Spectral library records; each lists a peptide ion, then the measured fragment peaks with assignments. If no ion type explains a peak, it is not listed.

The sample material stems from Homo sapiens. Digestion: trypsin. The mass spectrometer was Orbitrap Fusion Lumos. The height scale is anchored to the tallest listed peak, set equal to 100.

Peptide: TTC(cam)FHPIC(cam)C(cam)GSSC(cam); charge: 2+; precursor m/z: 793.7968
110.071	12 Imm-H
133.043	34 Imm-C(cam)
175.108	12 a2
179.048	100 y1
203.102	12 b2
248.070	15 y2-H2O
266.080	86 y2
321.069	9 C(cam)C(cam) internal
353.113	8 y3
570.165	9 y5
619.266	23 a5
647.261	48 b5
730.195	8 y6
829.403	11 a7
857.398	26 b7
940.332	12 y8
1017.427	16 b8
1177.457	10 b9
1234.477	19 b10
1303.499	17 b11-H2O
1321.512	19 b11
1390.533	8 b12-H2O
Posterior probability: 99%

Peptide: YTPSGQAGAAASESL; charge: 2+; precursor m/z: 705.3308
132.102	32 y1
136.076	23 Imm-Y
201.123	15 y2-H2O
219.134	100 y2
237.123	28 a2
265.118	26 b2
304.113	13 SES internal
344.160	11 b3-H2O
362.172	11 b3
370.172	32 PSGQ internal
417.196	14 y4-H2O
441.209	18 PSGQA internal
687.309	11 b7-H2O
815.368	11 b9-H2O
833.377	18 b9
904.410	12 b10
975.448	12 b11
Posterior probability: 99%